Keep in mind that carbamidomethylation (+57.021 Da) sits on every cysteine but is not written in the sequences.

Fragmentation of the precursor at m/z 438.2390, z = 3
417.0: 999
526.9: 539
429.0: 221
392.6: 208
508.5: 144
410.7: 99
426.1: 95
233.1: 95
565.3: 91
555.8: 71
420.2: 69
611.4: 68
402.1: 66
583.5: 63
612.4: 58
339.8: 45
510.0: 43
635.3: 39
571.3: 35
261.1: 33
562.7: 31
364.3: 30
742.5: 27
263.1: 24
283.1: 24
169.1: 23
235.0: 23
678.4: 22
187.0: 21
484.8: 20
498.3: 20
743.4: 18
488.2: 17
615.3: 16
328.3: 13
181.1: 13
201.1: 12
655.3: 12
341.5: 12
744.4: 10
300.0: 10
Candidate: M[+15.9949]IGGLFIYNHK[+4.0251] (confidence 99%)
Modifications: oxidation on M1 and a SILAC label on K11 | Intensity explained: 28% | Backbone bonds with an ion: 5 of 10 | Stretches of unproven order: G3-L5, Y8-K11
Identified fragments:
417.0: 999 = unknown
526.9: 539 = y(9)++
429.0: 221 = unknown
392.6: 208 = unknown
508.5: 144 = unknown
410.7: 99 = unknown
426.1: 95 = unknown
233.1: 95 = a(2)+
565.3: 91 = y(4)+
555.8: 71 = unknown
420.2: 69 = unknown
611.4: 68 = unknown
402.1: 66 = unknown
583.5: 63 = y(10)++
612.4: 58 = unknown
339.8: 45 = y(5)++
510.0: 43 = unknown
635.3: 39 = b(6)+
571.3: 35 = unknown
261.1: 33 = b(2)+
562.7: 31 = unknown
364.3: 30 = unknown
742.5: 27 = unknown
263.1: 24 = unknown
283.1: 24 = y(4)++
169.1: 23 = unknown
235.0: 23 = unknown
678.4: 22 = y(5)+
187.0: 21 = unknown
484.8: 20 = unknown
498.3: 20 = unknown
743.4: 18 = unknown
488.2: 17 = b(5)+
615.3: 16 = unknown
328.3: 13 = unknown
181.1: 13 = unknown
201.1: 12 = unknown
655.3: 12 = unknown
341.5: 12 = unknown
744.4: 10 = unknown
300.0: 10 = unknown

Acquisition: Material from Homo sapiens was analysed. Recorded for this sample: strain: Flp-In T-REx 293; material: cells; time: 3 h induction. Proteins were digested with trypsin. Mass spectrometer: LTQ Orbitrap Elite. Fragment masses are of low resolution, good to about 0.5 m/z.